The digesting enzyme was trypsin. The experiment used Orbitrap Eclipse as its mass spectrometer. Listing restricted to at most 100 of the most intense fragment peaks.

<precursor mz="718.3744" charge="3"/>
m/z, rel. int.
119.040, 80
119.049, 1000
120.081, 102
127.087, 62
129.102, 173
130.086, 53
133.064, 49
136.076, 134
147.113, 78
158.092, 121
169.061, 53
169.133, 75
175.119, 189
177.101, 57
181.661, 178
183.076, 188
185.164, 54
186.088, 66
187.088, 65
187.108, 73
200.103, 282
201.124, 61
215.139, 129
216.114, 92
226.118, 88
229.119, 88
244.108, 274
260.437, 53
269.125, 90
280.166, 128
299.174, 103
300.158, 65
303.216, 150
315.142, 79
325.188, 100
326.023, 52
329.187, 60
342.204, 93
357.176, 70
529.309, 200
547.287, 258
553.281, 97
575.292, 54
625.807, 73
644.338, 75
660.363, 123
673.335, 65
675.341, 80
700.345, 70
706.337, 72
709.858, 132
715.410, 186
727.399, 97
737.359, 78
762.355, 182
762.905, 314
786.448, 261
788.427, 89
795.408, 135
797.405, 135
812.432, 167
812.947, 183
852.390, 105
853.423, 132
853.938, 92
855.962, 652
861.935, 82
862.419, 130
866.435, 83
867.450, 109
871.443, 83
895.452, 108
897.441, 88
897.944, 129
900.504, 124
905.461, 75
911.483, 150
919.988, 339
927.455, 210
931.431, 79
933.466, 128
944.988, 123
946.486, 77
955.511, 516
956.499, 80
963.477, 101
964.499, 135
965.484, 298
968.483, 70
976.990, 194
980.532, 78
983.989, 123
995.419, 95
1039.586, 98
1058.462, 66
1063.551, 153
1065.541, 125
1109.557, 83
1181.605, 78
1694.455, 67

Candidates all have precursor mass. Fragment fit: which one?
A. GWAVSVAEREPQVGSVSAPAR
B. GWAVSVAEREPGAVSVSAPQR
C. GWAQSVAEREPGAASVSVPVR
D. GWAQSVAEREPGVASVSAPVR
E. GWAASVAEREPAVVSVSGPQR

Option D, GWAQSVAEREPGVASVSAPVR. Tally of matched b and y ions: 6 for A, 7 for B, 11 for C, 14 for D and 5 for E.

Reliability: very strong, 99%
Assignments:
y1 175.12
y5 529.31
y7 715.41
y8 786.45
y11 1039.59
y14^2+ 727.40
y15^2+ 762.91
y16^2+ 812.43
y17^2+ 855.96
y18^2+ 919.99
y19^2+ 955.51
b2 244.11
b3 315.14
b7 700.35
y1-NH3 158.09
y18-NH3^2+ 911.48
b12-H2O^2+ 625.81
b13-H2O^2+ 675.34
a2 216.11
internal-VAE 300.16
internal-PGVA 325.19